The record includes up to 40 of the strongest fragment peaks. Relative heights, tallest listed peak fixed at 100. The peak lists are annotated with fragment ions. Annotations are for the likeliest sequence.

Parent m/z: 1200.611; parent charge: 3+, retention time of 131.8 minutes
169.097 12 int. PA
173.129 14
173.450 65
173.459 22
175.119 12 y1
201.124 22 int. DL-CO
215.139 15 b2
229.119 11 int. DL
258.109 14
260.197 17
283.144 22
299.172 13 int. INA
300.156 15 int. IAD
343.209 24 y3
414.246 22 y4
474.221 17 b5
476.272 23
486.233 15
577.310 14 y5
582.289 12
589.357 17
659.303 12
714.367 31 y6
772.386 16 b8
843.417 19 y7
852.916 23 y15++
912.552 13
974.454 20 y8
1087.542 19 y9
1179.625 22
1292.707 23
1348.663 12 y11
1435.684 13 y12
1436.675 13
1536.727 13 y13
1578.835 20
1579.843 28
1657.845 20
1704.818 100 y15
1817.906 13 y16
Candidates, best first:
1) ITDSGINALANSNVIADLLPATSFNLMEHYAPAR 90%
Theoretical neutral mass: 3598.8090 Da
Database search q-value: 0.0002
Protein match: Imidazolonepropionase (hutI, Q8RFG1)
Location: 275-308
Order not fixed by the main ion series: I1-T2, D3-G5, I6-A8, L9-L18, P20-A21, F24-N25, P32-A33
Probable co-eluting peptide: FYNQEGEEIISNFELITDIK, 2+, precursor 1201.59. Ions: y2 260.197, y4 476.272, y5 589.357, y10 1179.625, y11 1292.707

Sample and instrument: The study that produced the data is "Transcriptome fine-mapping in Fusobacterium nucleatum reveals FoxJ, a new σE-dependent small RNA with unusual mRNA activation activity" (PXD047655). The analysed material came from Fusobacterium nucleatum subsp. nucleatum ATCC 23726. Experimental condition: strain: ATCC 23726; material: cells; genome: NZ_CP028109.1. Protease used: trypsin. Instrument and fragmentation method: Orbitrap Fusion, HCD.